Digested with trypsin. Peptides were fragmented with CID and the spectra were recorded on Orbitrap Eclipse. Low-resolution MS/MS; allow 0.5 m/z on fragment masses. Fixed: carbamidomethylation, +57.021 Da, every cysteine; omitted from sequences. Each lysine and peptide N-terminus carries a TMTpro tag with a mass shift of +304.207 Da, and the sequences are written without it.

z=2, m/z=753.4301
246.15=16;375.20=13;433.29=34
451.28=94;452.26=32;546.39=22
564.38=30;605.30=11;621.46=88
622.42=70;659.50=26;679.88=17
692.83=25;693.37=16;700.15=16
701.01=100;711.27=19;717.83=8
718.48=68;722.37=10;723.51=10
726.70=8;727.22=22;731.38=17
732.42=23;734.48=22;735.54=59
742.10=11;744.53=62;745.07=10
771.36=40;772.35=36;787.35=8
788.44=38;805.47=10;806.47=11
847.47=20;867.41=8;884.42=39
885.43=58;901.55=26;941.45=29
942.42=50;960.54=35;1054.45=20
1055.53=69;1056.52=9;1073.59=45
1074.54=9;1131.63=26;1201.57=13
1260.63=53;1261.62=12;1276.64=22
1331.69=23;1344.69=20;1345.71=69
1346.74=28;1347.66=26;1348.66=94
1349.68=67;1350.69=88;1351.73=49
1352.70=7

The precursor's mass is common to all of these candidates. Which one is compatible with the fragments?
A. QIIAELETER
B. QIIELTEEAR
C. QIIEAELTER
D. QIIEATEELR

B fits best.

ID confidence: 99%
Identified fragments: y2 (246.15); y3 (375.20); b1 (433.29); b2 (546.39); y5 (605.30); b3 (659.50); y6 (718.48); precursor-H2O++ (744.53); b4 (788.44); y7 (847.47); b5 (901.55); y8 (960.54); y9 (1073.59); y9 isotope (1074.54); b7 (1131.63); b8 (1260.63); b8 isotope (1261.62); b9 (1331.69)